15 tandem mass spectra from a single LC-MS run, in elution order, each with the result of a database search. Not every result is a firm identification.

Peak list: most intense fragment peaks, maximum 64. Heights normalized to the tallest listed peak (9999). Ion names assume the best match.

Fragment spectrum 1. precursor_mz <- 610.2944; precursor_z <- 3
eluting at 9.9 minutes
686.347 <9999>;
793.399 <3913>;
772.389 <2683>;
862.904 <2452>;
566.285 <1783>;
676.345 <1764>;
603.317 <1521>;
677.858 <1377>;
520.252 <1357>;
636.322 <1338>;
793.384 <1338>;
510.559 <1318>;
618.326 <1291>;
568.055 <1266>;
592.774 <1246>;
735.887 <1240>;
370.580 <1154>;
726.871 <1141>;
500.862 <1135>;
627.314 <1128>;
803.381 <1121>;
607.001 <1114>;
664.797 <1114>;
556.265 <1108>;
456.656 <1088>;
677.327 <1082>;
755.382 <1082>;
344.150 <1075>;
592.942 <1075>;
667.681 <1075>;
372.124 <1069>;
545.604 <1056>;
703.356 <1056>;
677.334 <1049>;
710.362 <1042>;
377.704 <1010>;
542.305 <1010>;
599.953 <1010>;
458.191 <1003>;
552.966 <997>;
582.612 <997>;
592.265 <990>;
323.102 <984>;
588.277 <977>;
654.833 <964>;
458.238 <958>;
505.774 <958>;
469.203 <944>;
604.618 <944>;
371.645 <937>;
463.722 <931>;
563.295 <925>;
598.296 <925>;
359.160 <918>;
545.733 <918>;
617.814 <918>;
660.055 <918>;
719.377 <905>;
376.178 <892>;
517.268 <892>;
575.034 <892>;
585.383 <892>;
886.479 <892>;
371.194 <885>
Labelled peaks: 772.389 -> y8, 686.347 -> y13(2+), 735.887 -> y14(2+), 793.399 -> y15(2+), 458.191 -> b4, 755.382 -> y8-NH3, 377.704 -> y8-H2O(2+), 627.314 -> y12-NH3(2+), 677.334 -> y13-H2O(2+), 726.871 -> y14-H2O(2+), 677.327 -> b13-NH3(2+), 604.618 -> parent-NH3(3+), 344.150 -> int. EDV, 359.160 -> int. TQE, 371.194 -> int. EQL
Sequences that fit: {"NEDVTQEQLGGAKTHTT": "highly likely, 90%"}
Calculated mass: 1827.8599 Da; Share of listed intensity explained: 35%; Cleavages seen: 4 of 16; Stretches of unproven order: N1-E2, T5-L9, G10-T17

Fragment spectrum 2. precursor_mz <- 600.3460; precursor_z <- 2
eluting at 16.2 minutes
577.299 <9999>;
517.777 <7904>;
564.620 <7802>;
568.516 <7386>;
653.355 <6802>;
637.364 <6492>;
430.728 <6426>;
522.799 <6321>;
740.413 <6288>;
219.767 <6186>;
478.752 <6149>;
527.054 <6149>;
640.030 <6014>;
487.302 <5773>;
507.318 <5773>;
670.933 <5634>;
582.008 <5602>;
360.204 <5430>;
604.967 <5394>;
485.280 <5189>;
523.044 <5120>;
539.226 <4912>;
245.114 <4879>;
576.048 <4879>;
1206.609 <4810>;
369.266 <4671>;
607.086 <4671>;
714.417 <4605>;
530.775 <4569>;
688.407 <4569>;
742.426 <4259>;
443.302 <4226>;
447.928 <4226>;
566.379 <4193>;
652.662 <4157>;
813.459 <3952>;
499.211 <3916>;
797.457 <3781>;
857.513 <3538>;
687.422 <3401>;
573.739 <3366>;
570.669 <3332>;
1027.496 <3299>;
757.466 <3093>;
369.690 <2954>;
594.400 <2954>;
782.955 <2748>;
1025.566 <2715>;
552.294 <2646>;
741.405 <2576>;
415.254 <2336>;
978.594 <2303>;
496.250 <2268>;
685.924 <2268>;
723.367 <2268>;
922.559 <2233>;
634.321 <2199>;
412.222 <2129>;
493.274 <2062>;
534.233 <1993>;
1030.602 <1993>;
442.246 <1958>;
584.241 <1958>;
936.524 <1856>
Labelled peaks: 687.422 -> y6, 507.318 -> y9(2+), 442.246 -> b4, 740.413 -> b7, 496.250 -> b5-NH3, 936.524 -> b9-H2O
Sequences that fit: {"GERVALNTLAR": "highly likely, 90%"}
Calculated mass: 1198.6782 Da; Share of listed intensity explained: 8%; Cleavages seen: 4 of 10; Stretches of unproven order: G1-E2, R3-V4, L6-N7, T8-R11

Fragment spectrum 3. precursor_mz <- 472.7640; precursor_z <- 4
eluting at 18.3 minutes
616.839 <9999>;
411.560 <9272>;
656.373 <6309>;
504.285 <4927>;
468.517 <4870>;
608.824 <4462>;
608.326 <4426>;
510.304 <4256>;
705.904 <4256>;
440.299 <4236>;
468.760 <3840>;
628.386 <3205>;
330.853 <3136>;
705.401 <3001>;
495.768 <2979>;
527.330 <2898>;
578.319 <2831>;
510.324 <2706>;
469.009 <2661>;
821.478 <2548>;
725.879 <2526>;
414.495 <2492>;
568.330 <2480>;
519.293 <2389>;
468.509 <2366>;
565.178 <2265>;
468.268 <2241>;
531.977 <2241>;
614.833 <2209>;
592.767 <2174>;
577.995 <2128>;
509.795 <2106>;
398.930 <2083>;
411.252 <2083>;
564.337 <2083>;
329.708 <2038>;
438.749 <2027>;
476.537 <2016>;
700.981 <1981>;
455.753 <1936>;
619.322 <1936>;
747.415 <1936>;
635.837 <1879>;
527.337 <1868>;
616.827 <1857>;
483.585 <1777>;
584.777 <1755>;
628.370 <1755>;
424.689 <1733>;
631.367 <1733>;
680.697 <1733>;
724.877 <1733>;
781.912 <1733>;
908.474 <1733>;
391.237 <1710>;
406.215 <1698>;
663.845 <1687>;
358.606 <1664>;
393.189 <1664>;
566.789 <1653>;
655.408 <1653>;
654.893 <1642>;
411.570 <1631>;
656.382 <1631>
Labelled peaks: 391.237 -> y5(2+), 455.753 -> y6(2+), 504.285 -> y7(2+), 616.839 -> y9(2+), 411.560 -> y9(3+), 724.877 -> y11(2+), 483.585 -> y11(3+), 440.299 -> b4, 527.330 -> b5, 656.373 -> b6, 608.326 -> y4-NH3, 495.768 -> y7-NH3(2+), 510.304 -> b5-NH3, 468.268 -> parent-H2O(4+), 468.509 -> parent-NH3(4+), 468.517 -> parent-H2O(4+) M+1, 468.760 -> parent-NH3(4+) M+1, 469.009 -> parent-NH3(4+) M+2
Sequences that fit: {"RVALSEPQPERRFFR": "highly likely, 90%"}
Calculated mass: 1887.0227 Da; Share of listed intensity explained: 42%; Cleavages seen: 6 of 14; Stretches of unproven order: R1-L4, P7-Q8, R11-R15

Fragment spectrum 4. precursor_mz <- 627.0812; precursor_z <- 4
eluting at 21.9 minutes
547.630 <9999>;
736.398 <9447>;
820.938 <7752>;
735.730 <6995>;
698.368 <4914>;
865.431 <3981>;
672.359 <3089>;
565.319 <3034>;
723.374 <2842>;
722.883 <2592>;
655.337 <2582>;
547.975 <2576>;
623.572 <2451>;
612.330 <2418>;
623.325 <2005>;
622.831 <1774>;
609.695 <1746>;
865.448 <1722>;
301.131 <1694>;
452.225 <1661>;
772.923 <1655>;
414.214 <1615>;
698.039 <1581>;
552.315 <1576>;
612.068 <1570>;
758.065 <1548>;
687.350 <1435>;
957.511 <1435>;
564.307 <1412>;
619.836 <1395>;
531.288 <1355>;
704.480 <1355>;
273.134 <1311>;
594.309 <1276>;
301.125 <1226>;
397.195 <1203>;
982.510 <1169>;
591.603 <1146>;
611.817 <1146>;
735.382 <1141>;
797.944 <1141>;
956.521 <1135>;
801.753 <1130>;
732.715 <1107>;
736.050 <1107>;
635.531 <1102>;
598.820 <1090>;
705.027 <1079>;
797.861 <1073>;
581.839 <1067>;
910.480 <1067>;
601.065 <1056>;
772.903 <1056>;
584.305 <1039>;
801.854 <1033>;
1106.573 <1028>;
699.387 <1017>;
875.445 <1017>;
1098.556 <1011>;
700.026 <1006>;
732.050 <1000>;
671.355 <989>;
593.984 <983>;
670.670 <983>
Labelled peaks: 564.307 -> y10(2+), 672.359 -> y12(2+), 722.883 -> y13(2+), 820.938 -> y15(2+), 547.630 -> y15(3+), 612.330 -> y17(3+), 982.510 -> y18(2+), 655.337 -> y18(3+), 698.039 -> y19(3+), 735.730 -> y20(3+), 301.131 -> b2, 414.214 -> b3, 671.355 -> b5, 865.431 -> b7, 531.288 -> b9(2+), 705.027 -> b19(3+), 1106.573 -> b20(2+), 619.836 -> y11-H2O(2+), 397.195 -> b3-NH3, 273.134 -> a2, 622.831 -> parent-NH3(4+)
Sequences that fit: {"NWLKEGHPVTSEPSRPEPAVFK": "highly likely, 90%"}
Calculated mass: 2504.2812 Da; Share of listed intensity explained: 44%; Cleavages seen: 10 of 21; Stretches of unproven order: N1-W2, G6-H7, P8-V9, S11-E12, P13-A19, F21-K22

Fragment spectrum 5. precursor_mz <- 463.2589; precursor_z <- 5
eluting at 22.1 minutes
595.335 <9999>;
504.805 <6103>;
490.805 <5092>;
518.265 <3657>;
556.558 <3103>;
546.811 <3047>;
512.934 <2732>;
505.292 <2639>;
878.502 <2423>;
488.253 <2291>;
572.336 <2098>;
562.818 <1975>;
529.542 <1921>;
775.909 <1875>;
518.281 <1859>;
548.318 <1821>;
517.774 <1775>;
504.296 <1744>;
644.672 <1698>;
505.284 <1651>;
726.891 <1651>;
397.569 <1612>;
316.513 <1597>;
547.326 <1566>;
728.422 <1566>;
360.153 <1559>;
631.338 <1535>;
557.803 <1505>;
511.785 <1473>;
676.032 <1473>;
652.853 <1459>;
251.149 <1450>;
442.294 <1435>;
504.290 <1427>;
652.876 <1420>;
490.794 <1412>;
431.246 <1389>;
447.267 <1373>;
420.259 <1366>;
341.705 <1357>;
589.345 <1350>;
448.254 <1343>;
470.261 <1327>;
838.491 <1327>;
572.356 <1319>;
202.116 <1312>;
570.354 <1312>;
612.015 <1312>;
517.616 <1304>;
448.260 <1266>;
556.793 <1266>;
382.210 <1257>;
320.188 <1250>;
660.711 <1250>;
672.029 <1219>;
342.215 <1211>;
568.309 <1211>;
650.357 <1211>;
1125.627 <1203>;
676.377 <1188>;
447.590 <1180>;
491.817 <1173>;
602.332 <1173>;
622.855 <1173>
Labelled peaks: 546.811 -> y9(2+), 595.335 -> y10(2+), 652.853 -> y11(2+), 672.029 -> y17(3+), 431.246 -> b8(2+)
Sequences that fit: {"AQVHLKSPFDPDNKRVKGIY": "highly likely, 90%"}
Calculated mass: 2311.2437 Da; Share of listed intensity explained: 14%; Cleavages seen: 5 of 19; Stretches of unproven order: A1-V3, H4-P8, D12-Y20

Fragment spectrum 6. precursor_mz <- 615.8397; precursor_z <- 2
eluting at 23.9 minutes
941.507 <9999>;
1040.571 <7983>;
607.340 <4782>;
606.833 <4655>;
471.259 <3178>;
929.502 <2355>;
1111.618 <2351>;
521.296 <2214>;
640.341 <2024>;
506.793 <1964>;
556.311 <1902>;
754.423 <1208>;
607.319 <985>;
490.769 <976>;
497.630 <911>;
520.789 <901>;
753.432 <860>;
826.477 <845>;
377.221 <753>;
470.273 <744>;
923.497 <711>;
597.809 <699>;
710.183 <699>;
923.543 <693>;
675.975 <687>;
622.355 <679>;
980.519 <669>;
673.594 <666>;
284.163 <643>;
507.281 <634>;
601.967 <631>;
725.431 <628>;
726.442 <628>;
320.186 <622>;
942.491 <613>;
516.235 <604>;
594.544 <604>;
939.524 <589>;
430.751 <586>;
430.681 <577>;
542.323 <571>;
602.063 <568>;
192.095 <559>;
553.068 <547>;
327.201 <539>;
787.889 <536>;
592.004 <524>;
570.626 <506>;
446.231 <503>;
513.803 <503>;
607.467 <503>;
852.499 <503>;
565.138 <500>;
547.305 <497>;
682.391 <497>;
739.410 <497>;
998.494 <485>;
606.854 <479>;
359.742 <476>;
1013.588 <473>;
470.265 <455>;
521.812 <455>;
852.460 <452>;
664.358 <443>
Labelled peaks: 929.502 -> y9, 725.431 -> b7, 826.477 -> b8, 941.507 -> b9, 471.259 -> b9(2+), 1040.571 -> b10, 520.789 -> b10(2+), 1111.618 -> b11, 556.311 -> b11(2+), 284.163 -> b3-H2O, 923.497 -> b9-H2O, 547.305 -> b11-H2O(2+), 606.833 -> parent-H2O(2+), 607.319 -> parent-NH3(2+), 682.391 -> int. PRITDV, 607.340 -> parent-H2O(2+) M+1
Sequences that fit: {"TSLGPRITDVAT": "almost certain, 99%"}
Calculated mass: 1229.6616 Da; Share of listed intensity explained: 56%; Cleavages seen: 6 of 11; Stretches of unproven order: T1-L3, G4-I7

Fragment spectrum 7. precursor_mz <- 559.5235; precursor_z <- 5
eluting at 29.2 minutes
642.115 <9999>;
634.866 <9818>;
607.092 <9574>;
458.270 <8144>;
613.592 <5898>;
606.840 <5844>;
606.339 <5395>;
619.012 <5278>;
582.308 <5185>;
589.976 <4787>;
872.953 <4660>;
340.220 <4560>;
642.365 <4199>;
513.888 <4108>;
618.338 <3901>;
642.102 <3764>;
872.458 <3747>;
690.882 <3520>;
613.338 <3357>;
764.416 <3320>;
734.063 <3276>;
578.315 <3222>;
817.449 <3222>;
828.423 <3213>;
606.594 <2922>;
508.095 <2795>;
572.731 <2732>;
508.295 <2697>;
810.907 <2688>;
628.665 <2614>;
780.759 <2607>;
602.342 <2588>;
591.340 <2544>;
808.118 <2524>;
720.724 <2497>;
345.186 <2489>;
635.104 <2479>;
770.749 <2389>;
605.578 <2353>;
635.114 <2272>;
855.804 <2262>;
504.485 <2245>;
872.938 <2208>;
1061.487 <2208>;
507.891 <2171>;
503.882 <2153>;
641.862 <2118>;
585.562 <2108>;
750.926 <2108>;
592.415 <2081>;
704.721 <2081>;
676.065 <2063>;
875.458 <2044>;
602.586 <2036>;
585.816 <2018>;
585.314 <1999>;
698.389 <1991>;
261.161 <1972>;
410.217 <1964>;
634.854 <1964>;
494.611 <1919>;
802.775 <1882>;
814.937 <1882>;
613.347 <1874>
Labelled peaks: 345.186 -> b3, 458.270 -> b4, 690.882 -> b12(2+), 764.416 -> b13(2+), 814.937 -> b14(2+), 872.458 -> b15(2+), 734.063 -> b19(3+), 817.449 -> b21(3+), 872.953 -> b15(2+) M+1
Sequences that fit: {"STRIPKPSRDELFTDTKARHLLVL": "highly likely, 90%"}
Calculated mass: 2792.5661 Da; Share of listed intensity explained: 16%; Cleavages seen: 8 of 23; Stretches of unproven order: S1-R3, P5-L12, T16-R19, H20-L21, L22-L24

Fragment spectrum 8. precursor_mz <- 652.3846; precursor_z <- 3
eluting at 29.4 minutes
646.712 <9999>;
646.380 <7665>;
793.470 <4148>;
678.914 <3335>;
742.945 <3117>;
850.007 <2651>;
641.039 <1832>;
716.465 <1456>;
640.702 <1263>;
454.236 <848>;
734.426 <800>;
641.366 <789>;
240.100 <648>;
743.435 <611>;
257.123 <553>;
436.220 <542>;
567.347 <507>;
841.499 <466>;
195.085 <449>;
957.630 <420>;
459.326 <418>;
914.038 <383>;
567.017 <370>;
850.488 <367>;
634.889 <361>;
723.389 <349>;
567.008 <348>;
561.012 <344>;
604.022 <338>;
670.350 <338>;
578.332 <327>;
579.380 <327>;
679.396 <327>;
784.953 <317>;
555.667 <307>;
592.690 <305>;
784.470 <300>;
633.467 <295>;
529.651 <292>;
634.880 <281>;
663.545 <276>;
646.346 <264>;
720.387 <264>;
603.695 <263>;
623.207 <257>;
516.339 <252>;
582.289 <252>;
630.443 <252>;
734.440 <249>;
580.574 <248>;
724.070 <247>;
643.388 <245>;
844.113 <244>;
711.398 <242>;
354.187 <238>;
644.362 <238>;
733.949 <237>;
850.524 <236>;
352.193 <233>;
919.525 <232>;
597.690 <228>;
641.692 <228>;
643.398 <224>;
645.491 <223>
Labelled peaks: 459.326 -> y4, 716.465 -> y7, 957.630 -> y9, 643.398 -> y12(2+), 678.914 -> y13(2+), 742.945 -> y14(2+), 793.470 -> y15(2+), 850.007 -> y16(2+), 567.008 -> y16(3+), 914.038 -> y17(2+), 257.123 -> b2, 670.350 -> b6, 720.387 -> b13(2+), 634.880 -> y12-NH3(2+), 733.949 -> y14-H2O(2+), 734.426 -> y14-NH3(2+), 784.470 -> y15-H2O(2+), 784.953 -> y15-NH3(2+), 841.499 -> y16-NH3(2+), 240.100 -> b2-NH3, 352.193 -> b3-H2O, 454.236 -> b4-NH3, 582.289 -> b5-NH3, 711.398 -> b13-H2O(2+), 646.380 -> parent-H2O(3+), 646.712 -> parent-NH3(3+), 567.347 -> y16(3+) M+1
Sequences that fit: {"QQLTQAQEALKSLGALKK": "almost certain, 99%"}
Calculated mass: 1954.1211 Da; Share of listed intensity explained: 74%; Cleavages seen: 10 of 17; Stretches of unproven order: Q7-A9, L10-K11, S12-L13, A15-K18

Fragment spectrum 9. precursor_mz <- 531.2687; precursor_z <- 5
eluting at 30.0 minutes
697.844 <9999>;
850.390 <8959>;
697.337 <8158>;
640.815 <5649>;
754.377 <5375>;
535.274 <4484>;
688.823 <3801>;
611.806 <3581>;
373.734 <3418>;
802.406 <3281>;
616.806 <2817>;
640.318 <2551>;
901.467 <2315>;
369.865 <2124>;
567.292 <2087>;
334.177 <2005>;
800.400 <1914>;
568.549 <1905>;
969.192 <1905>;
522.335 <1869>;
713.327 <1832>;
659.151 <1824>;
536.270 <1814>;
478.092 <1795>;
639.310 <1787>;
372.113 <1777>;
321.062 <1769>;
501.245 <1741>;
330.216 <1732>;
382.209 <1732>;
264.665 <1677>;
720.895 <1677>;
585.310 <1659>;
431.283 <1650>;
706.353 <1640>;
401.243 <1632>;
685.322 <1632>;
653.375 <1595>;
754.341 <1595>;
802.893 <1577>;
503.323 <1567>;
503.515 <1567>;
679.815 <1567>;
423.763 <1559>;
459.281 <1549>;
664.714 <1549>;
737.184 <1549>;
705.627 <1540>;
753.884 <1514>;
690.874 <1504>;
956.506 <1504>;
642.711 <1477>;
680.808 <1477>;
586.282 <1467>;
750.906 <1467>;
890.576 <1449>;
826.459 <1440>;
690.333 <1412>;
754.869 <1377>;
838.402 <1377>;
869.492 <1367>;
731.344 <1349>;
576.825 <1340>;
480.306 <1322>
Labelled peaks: 501.245 -> y3, 850.390 -> y6, 611.806 -> y9(2+), 640.318 -> y10(2+), 697.337 -> y11(2+), 753.884 -> y12(2+), 802.406 -> y13(2+), 535.274 -> y13(3+), 585.310 -> b5, 688.823 -> y11-NH3(2+), 567.292 -> b5-H2O, 731.344 -> b6-NH3, 334.177 -> int. YLG, 382.209 -> int. PING, 697.844 -> y11(2+) M+1
Sequences that fit: {"EKQAQYLGMPINGPFKPDHYRY": "highly likely, 90%"}
Calculated mass: 2651.2955 Da; Share of listed intensity explained: 39%; Cleavages seen: 8 of 21; Stretches of unproven order: E1-Q5, Y6-M9, P14-K16, P17-H19, Y20-Y22

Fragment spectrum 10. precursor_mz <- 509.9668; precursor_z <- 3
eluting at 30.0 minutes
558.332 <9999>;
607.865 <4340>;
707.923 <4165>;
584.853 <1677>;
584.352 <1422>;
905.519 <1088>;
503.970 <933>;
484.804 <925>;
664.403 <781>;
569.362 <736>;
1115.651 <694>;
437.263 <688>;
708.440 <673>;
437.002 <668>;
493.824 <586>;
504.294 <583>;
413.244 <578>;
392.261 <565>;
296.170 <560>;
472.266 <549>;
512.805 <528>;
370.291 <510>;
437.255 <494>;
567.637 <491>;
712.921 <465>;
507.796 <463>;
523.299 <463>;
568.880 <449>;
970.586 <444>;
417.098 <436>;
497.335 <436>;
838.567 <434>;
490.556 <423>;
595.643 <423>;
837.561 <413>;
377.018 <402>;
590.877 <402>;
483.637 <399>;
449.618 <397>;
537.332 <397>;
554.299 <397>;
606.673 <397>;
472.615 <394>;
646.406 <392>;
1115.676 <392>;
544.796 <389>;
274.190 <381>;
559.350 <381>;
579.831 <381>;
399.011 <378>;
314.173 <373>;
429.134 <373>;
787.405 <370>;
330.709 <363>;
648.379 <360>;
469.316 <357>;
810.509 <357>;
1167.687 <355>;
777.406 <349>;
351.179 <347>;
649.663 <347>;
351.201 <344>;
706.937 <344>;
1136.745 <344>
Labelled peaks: 648.379 -> y5, 905.519 -> y7, 1115.651 -> y9, 558.332 -> y9(2+), 607.865 -> y10(2+), 664.403 -> y11(2+), 707.923 -> y12(2+), 314.173 -> b3, 413.244 -> b4, 503.970 -> parent-H2O(3+), 504.294 -> parent-NH3(3+)
Sequences that fit: {"(ac)-ASLVPLKEKKLME": "almost certain, 99%"}
Calculated mass: 1526.8742 Da; Share of listed intensity explained: 48%; Cleavages seen: 6 of 12; Stretches of unproven order: P5-L6, K7-E8, K9-E13

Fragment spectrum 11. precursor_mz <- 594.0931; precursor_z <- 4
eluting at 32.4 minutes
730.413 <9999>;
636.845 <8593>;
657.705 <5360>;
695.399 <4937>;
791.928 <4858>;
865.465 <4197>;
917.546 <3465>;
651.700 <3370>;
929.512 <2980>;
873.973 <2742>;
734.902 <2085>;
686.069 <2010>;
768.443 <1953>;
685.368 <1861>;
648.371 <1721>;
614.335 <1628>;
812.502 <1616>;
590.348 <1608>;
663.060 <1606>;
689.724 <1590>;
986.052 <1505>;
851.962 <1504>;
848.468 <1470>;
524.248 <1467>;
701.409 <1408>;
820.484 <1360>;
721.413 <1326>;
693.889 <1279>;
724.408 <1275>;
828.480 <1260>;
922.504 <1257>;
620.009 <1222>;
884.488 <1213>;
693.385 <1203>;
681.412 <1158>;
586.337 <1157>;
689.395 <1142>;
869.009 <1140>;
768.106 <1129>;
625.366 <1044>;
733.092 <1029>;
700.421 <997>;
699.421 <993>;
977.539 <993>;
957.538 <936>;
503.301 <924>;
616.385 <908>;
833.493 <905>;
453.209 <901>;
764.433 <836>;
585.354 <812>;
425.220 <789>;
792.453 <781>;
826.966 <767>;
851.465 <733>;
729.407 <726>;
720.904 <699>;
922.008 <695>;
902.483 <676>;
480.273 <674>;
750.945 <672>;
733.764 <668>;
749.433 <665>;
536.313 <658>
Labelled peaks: 820.484 -> y7, 917.546 -> y8, 833.493 -> y14(2+), 869.009 -> y15(2+), 625.366 -> y16(3+), 663.060 -> y17(3+), 701.409 -> y18(3+), 730.413 -> y19(3+), 768.106 -> y20(3+), 826.966 -> b15(2+), 590.348 -> y5-NH3, 453.209 -> int. SDLH, 503.301 -> int. NFKL, 586.337 -> int. PVNFK, 699.421 -> int. PVNFKL, 768.443 -> y20(3+) M+1
Sequences that fit: {"ALSDLHAHKLRVDPVNFKLLS": "almost certain, 99%"}
Calculated mass: 2372.3328 Da; Share of listed intensity explained: 27%; Cleavages seen: 10 of 20; Stretches of unproven order: H8-D13, N16-S21

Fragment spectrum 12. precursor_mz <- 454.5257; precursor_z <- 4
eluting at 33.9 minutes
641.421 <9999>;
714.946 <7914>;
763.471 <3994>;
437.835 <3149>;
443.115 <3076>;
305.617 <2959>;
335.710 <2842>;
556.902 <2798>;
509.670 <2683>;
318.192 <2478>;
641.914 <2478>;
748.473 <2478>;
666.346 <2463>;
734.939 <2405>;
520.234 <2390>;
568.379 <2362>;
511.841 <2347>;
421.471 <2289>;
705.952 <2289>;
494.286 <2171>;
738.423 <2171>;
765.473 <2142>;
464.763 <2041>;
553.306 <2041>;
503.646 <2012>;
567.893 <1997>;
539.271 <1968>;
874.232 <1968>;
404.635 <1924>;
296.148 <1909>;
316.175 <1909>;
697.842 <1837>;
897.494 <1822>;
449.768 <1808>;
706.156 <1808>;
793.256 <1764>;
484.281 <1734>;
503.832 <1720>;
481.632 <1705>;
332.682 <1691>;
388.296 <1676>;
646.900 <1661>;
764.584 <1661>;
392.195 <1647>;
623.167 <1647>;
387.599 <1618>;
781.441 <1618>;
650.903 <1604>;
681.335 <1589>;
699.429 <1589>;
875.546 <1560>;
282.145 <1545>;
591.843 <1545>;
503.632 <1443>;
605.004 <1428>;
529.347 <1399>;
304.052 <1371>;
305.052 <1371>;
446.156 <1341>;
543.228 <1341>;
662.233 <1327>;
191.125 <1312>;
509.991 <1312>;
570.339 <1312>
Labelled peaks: 388.296 -> y3, 641.421 -> y10(2+), 714.946 -> y11(2+), 763.471 -> y12(2+), 681.335 -> b6
Sequences that fit: {"FAAPFFIVRHQLLKK": "highly likely, 90%"}
Calculated mass: 1814.0719 Da; Share of listed intensity explained: 18%; Cleavages seen: 5 of 14; Stretches of unproven order: F1-A3, I7-L12, L13-K15

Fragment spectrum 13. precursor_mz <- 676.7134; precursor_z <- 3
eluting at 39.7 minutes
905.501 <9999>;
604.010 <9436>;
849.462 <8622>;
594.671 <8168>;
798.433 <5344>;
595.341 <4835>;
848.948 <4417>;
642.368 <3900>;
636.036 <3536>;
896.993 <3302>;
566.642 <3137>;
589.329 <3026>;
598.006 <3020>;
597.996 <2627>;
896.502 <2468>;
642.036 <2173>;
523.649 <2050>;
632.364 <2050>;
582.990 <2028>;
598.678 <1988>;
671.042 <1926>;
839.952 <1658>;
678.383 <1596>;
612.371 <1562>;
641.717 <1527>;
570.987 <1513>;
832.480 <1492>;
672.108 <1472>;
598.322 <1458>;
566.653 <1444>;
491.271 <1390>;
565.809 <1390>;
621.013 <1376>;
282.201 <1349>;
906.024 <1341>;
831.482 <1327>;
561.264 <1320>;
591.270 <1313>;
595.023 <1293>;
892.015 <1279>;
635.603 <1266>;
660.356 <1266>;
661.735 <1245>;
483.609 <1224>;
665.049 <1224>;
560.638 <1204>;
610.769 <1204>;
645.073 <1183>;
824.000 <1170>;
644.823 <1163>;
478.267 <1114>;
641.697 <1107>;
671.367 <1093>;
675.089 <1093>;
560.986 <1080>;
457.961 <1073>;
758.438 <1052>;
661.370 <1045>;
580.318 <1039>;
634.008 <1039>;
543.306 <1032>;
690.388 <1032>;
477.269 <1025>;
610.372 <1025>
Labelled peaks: 690.388 -> b6, 491.271 -> b9(2+), 798.433 -> b14(2+), 848.948 -> b15(2+), 905.501 -> b16(2+), 661.370 -> y12-NH3(2+), 839.952 -> b15-H2O(2+), 896.502 -> b16-H2O(2+), 896.993 -> b16-NH3(2+), 671.042 -> parent-NH3(3+)
Sequences that fit: {"DYVKALPGHLKPFETLLS": "highly likely, 90%"}
Calculated mass: 2027.1092 Da; Share of listed intensity explained: 23%; Cleavages seen: 5 of 17; Stretches of unproven order: D1-L6, P7-H9, L10-E14, L17-S18

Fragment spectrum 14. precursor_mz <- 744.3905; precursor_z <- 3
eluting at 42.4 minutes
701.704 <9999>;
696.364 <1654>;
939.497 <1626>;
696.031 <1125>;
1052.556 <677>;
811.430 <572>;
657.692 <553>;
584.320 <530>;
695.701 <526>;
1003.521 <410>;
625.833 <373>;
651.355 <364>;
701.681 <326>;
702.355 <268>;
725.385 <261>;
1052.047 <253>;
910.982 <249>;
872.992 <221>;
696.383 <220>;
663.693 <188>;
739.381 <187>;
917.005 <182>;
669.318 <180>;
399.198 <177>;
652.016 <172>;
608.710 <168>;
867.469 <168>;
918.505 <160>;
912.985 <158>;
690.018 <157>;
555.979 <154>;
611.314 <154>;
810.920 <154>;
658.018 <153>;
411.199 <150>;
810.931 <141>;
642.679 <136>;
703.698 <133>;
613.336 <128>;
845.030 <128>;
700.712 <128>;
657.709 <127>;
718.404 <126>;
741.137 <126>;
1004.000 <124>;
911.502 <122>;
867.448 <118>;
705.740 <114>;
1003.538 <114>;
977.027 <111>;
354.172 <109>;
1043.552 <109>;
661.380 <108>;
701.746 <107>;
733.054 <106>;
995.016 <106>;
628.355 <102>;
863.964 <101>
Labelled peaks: 399.198 -> y3, 613.336 -> y5, 810.920 -> y13(2+), 867.469 -> y14(2+), 910.982 -> y15(2+), 939.497 -> y16(2+), 1003.521 -> y17(2+), 1052.047 -> y18(2+), 701.704 -> y18(3+), 354.172 -> b4, 411.199 -> b5, 611.314 -> b7, 995.016 -> y17-NH3(2+), 1043.552 -> y18-NH3(2+)
Sequences that fit: {"GAPQGSLGEYLFERLTLKHD": "highly likely, 90%"}
Calculated mass: 2230.1382 Da; Share of listed intensity explained: 54%; Cleavages seen: 8 of 19; Stretches of unproven order: G1-A2, G8-L15, T16-L17, K18-D20

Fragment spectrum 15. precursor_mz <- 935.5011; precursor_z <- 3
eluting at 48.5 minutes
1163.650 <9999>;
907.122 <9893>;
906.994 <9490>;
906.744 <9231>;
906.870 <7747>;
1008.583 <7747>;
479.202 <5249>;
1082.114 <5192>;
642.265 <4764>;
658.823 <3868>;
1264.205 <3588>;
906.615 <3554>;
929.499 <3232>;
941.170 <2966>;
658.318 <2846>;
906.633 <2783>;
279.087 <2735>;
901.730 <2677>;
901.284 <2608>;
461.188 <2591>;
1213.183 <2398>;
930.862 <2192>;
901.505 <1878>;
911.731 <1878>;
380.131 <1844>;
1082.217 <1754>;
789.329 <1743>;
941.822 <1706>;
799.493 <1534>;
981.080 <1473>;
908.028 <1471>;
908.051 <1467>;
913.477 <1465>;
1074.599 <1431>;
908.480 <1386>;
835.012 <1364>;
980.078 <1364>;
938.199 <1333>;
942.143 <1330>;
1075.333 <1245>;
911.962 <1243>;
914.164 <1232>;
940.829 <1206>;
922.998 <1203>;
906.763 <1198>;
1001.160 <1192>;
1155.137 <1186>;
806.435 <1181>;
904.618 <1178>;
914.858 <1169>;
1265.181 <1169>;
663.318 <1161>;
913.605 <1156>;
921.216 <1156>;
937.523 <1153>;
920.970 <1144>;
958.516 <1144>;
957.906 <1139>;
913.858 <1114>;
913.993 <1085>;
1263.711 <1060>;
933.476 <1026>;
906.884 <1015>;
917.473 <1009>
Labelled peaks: 908.051 -> y15(2+), 980.078 -> y17(2+), 1008.583 -> y18(2+), 1082.114 -> y19(2+), 1163.650 -> y20(2+), 1213.183 -> y21(2+), 1263.711 -> y22(2+), 279.087 -> b2, 380.131 -> b3, 479.202 -> b4, 642.265 -> b5, 789.329 -> b6, 1155.137 -> y20-NH3(2+), 461.188 -> b4-H2O, 914.164 -> parent-CH4SO(3+), 929.499 -> parent-H2O(3+)
Sequences that fit: {"M(ox)MTVYFGSGFAAPFFIVRHQLLKK": "about even, 60%", "MM(ox)TVYFGSGFAAPFFIVRHQLLKK": "less likely, 30%"}

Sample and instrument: The sample derives from Mus musculus. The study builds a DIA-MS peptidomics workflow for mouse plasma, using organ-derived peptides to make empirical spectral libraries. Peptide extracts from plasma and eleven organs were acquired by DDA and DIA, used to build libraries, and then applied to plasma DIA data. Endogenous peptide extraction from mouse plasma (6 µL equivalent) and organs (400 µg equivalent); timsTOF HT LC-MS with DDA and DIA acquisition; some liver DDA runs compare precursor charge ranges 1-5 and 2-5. Sample details: material: liver; extract: endogenous peptide extract. Prep note: protease digestion skipped. Which instrument? timsTOF HT.